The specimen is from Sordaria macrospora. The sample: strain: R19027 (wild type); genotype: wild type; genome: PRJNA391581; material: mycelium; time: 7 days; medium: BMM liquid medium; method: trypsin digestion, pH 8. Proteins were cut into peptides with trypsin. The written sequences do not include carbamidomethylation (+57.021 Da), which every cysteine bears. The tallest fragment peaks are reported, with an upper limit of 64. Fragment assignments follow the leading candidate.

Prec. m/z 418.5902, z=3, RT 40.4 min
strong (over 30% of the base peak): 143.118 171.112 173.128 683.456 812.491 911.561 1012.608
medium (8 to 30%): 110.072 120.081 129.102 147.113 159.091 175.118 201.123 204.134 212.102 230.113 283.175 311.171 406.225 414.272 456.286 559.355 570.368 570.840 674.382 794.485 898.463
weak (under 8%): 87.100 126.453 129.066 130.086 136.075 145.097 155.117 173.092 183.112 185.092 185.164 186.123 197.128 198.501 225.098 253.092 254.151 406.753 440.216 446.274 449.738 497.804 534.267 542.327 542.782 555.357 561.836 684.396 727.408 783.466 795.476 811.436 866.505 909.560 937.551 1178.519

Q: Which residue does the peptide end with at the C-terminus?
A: The residue is lysine (K).

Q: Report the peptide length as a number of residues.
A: Residue count: 12.

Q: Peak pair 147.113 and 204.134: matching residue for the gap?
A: The observed gap, 57.021, agrees with the residue mass of glycine (G), 57.021.

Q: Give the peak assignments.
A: y1 +K at 147.113, y2 +G at 204.134, y4 +PL at 414.272, y5 +R at 570.368, y6 +L at 683.456, y7 +E at 812.491, y7^2+ at 406.753, y8 +V at 911.561, y8^2+ at 456.286, y9 +T at 1012.608, y10^2+ +A at 542.327, y11^2+ +G at 570.840, b2 +LG at 171.112, b7 at 684.396, b9 +RP at 937.551, y1-18 at 129.102, y1-17 at 130.086, y2-18 at 186.123, y7-18 at 794.485, y7-17 at 795.476, y9-18^2+ at 497.804, y11-18^2+ at 561.836, a2 at 143.118, int GA at 129.066, int AT-28 at 145.097, int AT at 173.092, int TV-28 at 173.128, int TV-18 at 183.112, int TV at 201.123, int GAT-18 at 212.102, int GAT at 230.113

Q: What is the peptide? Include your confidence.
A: LGATVELRPLGK
Certainty: 0.99
Looks chimeric with: AVWSHDLSLAR [z=3] - y1 at 175.118, y4 at 446.274, y5 at 559.355, y6 at 674.382, y7 at 811.436